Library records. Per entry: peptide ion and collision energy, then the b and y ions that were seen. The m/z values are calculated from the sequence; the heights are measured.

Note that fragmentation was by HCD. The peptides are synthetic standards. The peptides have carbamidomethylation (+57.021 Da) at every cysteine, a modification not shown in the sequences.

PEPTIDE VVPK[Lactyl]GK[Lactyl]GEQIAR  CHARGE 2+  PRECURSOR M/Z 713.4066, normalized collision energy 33
175.119 4 y1
199.144 4 b2
246.156 2 y2
359.240 2 y3
487.299 3 y4
534.290 1 b9++
565.812 6 y9++
614.338 100 y10++
616.341 1 y5
663.872 2 y11++
673.363 10 y6
873.479 4 y7
930.500 39 y8
1130.616 11 y9
1227.669 37 y10

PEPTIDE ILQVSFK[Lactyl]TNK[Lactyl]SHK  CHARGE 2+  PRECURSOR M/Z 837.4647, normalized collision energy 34
147.113 16 y1
227.175 28 b2
284.172 9 y2
355.234 59 b3
371.204 12 y3
454.302 6 b4
493.767 2 y7++
567.301 4 y8++
571.320 10 y4
610.817 8 y9++
660.351 5 y10++
685.363 17 y5
695.882 2 b11++
724.381 7 y11++
780.923 5 y12++
786.410 32 y6
888.519 2 b7
986.527 33 y7
1133.595 35 y8
1220.627 100 y9
1319.695 45 y10
1390.758 3 b11
1447.754 10 y11

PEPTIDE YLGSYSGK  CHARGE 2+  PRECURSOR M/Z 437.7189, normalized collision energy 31
147.113 11 y1
204.134 16 y2
277.155 20 b2
291.166 23 y3
356.187 3 y7++
421.208 8 b4
454.230 6 y4
541.262 7 y5
584.271 1 b5
598.283 100 y6
671.304 1 b6
711.367 33 y7

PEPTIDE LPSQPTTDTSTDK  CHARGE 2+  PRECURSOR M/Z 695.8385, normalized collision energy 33
147.113 6 y1
211.144 10 b2
262.140 5 y2
298.176 6 b3
363.187 3 y3
426.235 11 b4
450.219 5 y4
483.225 6 y9++
551.267 13 y5
624.335 2 b6
639.296 19 y12++
666.294 5 y6
767.342 7 y7
840.410 2 b8
868.389 8 y8
965.442 100 y9
1093.501 3 y10
1180.533 28 y11
1244.564 1 b12
1277.586 5 y12

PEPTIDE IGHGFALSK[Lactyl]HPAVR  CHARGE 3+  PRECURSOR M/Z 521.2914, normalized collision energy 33
171.113 3 b2
175.119 42 y1
221.642 5 y4++
274.187 39 y2
290.172 6 y5++
308.172 6 b3
345.224 12 y3
365.193 5 b4
390.230 4 y6++
433.746 5 y7++
442.277 100 y4
512.262 4 b5
525.806 5 y9++
579.336 19 y5
583.299 5 b6
599.341 5 y10++
609.325 7 b11++
627.851 16 y11++
696.381 6 y12++
696.383 6 b7
779.452 8 y6
866.484 14 y7
979.568 6 y8
983.531 5 b9

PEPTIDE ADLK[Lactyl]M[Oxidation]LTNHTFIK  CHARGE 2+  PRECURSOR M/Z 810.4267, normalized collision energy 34
147.113 100 y1
187.071 19 b2
260.197 31 y2
300.155 30 b3
407.265 25 y3
500.271 18 b4
508.313 32 y4
645.372 23 y5
660.853 16 y10++
759.415 28 y6
860.462 68 y7
973.547 62 y8
1120.582 35 y9

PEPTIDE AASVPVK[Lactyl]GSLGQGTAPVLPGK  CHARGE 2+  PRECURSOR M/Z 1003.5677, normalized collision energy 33
143.081 8 b2
147.113 11 y1
204.134 12 y2
230.114 20 b3
301.187 100 y3
329.182 3 b4
414.271 17 y4
426.235 2 b5
525.303 1 b6
610.392 24 y6
681.429 5 y7
725.419 2 b7
741.420 1 y15++
782.477 1 y8
839.480 13 y17++
967.557 2 y10
982.557 2 b10
1024.579 12 y11
1137.663 3 y12
1167.637 2 b12
1224.695 4 y13
1281.716 16 y14
1396.743 1 b15
1481.832 6 y15
1580.901 1 y16
1677.953 13 y17

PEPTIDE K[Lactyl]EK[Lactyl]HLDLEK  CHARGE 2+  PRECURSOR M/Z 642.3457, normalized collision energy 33
147.113 71 y1
276.155 34 y2
330.166 32 b2
334.174 2 b4++
389.239 48 y3
448.230 55 b6++
477.766 20 y7++
504.266 38 y4
504.772 7 b7++
530.282 41 b3
542.288 7 y8++
569.293 6 b8++
617.350 35 y5
667.341 31 b4
754.409 59 y6
780.425 28 b5
895.452 100 b6
954.525 73 y7
1008.536 43 b7
1083.568 33 y8
1137.579 52 b8

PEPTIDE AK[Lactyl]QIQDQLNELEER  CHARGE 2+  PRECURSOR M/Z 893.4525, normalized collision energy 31
175.119 27 y1
272.160 100 b2
304.162 22 y2
400.219 80 b3
433.204 21 y3
513.303 16 b4
546.288 18 y4
637.305 1 y10++
641.362 3 b5
675.331 8 y5
756.389 2 b6
789.374 30 y6
884.447 4 b7
902.458 15 y7
997.531 4 b8
1030.516 26 y8
1145.543 35 y9
1240.617 1 b10
1273.602 50 y10
1353.701 1 b11
1386.686 29 y11
1514.745 16 y12

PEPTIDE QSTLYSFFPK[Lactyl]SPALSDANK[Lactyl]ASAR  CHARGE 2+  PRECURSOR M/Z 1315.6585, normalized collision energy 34
175.119 24 y1
216.098 23 b2
317.146 17 b3
333.188 11 y3
404.225 10 y4
430.230 14 b4
789.421 69 y7
904.448 14 y8
991.480 24 y9
1104.564 13 y10
1272.654 57 y12
1359.686 32 y13
1639.837 14 b14
1656.855 100 y15
1803.924 22 y16